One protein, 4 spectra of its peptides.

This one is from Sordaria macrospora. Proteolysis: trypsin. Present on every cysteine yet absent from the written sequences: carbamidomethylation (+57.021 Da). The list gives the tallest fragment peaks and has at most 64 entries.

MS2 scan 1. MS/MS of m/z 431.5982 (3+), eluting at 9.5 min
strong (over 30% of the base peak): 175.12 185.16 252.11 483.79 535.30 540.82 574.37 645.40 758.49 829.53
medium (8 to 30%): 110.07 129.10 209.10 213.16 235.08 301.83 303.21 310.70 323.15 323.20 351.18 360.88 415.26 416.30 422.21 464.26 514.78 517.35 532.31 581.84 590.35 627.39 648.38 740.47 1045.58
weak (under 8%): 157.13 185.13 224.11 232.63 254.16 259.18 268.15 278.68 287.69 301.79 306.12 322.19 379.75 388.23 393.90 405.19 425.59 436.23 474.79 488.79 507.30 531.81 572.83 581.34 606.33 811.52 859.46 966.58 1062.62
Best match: IVNHAIAGTIKR [confident]
Matched peaks:
immonium H 110.07
internal AI-CO 157.13
y1 175.12
internal AI 185.13
a2 185.16
internal HA 209.10
b2 213.16
internal NH-CO 224.11
b4^2+ 232.63
internal NH 252.11
y4^2+ 259.18
b5^2+ 268.15
y5-H2O^2+ 278.68
y5^2+ 287.69
y2 303.21
internal HAI 322.19
internal NHA 323.15
y6^2+ 323.20
internal VNH 351.18
y10^3+ 360.88
y7^2+ 379.75
y11^3+ 393.90
y8^2+ 415.26
y3 416.30
internal VNHA 422.21
prec-H2O^3+ 425.59
internal NHAI 436.23
b4 464.26
y9-H2O^2+ 474.79
y9^2+ 483.79
a5 507.30
y4 517.35
y10-H2O^2+ 531.81
y10-NH3^2+ 532.31
b5 535.30
y10^2+ 540.82
y5 574.37
y11-H2O^2+ 581.34
y11-NH3^2+ 581.84
y11^2+ 590.35
y6-H2O 627.39
y6 645.40
b6 648.38
y7-H2O 740.47
y7 758.49
y8-H2O 811.52
y8 829.53
y9 966.58
y10-H2O 1062.62

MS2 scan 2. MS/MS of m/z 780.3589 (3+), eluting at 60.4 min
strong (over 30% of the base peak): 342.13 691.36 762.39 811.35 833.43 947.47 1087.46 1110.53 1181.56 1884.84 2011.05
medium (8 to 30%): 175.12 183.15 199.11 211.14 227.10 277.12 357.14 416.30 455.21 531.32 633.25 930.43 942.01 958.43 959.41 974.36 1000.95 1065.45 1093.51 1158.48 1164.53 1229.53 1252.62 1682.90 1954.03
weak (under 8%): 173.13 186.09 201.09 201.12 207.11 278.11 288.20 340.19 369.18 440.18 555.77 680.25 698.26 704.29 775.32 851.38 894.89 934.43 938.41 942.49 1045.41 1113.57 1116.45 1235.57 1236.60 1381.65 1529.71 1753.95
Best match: LPEDPSGDFEAAYNAACDKIR [confident]
Matched peaks:
y1 175.12
a2 183.15
internal NA 186.09
internal PE-CO 199.11
internal EA 201.09
b2 211.14
internal PE 227.10
internal FE 277.12
internal YN 278.11
y2 288.20
b3 340.19
internal PED 342.13
internal DPSG 357.14
y3 416.30
b4 455.21
y4 531.32
y9^2+ 555.77
internal PSGDFE 633.25
y5 691.36
y6 762.39
b8 811.35
y7 833.43
y8-NH3 930.43
y8 947.47
b9 958.43
b10 1087.46
y9-NH3 1093.51
y9 1110.53
b11 1158.48
y10-NH3 1164.53
y10 1181.56
b12 1229.53
y11-NH3 1235.57
y11 1252.62
y12 1381.65
y17 1884.84

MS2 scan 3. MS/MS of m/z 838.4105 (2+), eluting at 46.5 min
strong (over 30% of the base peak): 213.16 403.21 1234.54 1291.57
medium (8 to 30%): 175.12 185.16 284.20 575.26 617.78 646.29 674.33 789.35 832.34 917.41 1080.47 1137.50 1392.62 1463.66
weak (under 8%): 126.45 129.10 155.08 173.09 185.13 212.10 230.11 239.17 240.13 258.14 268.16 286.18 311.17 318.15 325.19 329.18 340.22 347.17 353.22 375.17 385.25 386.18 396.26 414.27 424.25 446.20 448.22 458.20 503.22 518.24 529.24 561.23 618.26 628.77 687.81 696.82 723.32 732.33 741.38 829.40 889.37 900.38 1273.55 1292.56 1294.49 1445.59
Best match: VLATGPGYQDVGDPMR [confident]
Matched peaks:
internal GP 155.08
internal AT 173.09
y1 175.12
internal LA 185.13
a2 185.16
internal GPG 212.10
b2 213.16
internal ATG 230.11
internal LAT-H2O 268.16
b3 284.20
internal LAT 286.18
internal PGY 318.15
b4 385.25
y3-NH3 386.18
y3 403.21
b5-H2O 424.25
internal PGYQ 446.20
y4 518.24
internal PGYQD 561.23
y5 575.26
y11^2+ 617.78
y12^2+ 646.29
y6 674.33
y13-H2O^2+ 687.81
y13^2+ 696.82
y14-H2O^2+ 723.32
y14^2+ 732.33
y7 789.35
prec-H2O^2+ 829.40
y8-NH3 900.38
y8 917.41
y9 1080.47
y10 1137.50
y11 1234.54
y12-H2O 1273.55
y12 1291.57
y13 1392.62
y14 1463.66

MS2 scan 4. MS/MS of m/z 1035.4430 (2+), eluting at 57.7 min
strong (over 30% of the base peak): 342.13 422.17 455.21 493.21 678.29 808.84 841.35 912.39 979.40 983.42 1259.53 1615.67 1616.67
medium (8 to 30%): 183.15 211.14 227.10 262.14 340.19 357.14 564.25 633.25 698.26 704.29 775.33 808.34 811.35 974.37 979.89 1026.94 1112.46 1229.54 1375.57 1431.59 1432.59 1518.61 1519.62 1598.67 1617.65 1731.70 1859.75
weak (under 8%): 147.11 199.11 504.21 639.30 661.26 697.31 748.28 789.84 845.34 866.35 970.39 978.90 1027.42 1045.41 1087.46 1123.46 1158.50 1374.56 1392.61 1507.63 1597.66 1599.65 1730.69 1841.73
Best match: LPEDPSGDFEAAYNAACDK [confident]
Matched peaks:
a2 183.15
internal PE-CO 199.11
b2 211.14
internal PE 227.10
y2 262.14
b3 340.19
internal PED 342.13
internal DPSG 357.14
y3 422.17
b4 455.21
y4 493.21
internal PSGDF 504.21
y5 564.25
internal PSGDFE 633.25
b6 639.30
y6-NH3 661.26
y6 678.29
y15^2+ 808.34
b8 811.35
y7 841.35
y8 912.39
y18-NH3^2+ 970.39
y18^2+ 978.90
y9 983.42
b10 1087.46
y10 1112.46
b11 1158.50
b12 1229.54
y11 1259.53
y12 1374.56
b13 1392.61
y13 1431.59
y13 isotope 1432.59
y14 1518.61
y15-H2O 1597.66
y15-H2O isotope 1598.67
y15 1615.67
y15 isotope 1616.67
y16 1730.69
y17-H2O 1841.73
y17 1859.75

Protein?
Anthranilate synthase (SMACR_08688, A0A8S8ZG58).

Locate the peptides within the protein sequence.
VLATGPGYQDVGDPMR (91-106), LPEDPSGDFEAAYNAACDK (189-207), LPEDPSGDFEAAYNAACDKIR (189-209), IVNHAIAGTIKR (340-351).

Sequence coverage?
8% coverage, from 49 of 582 residues.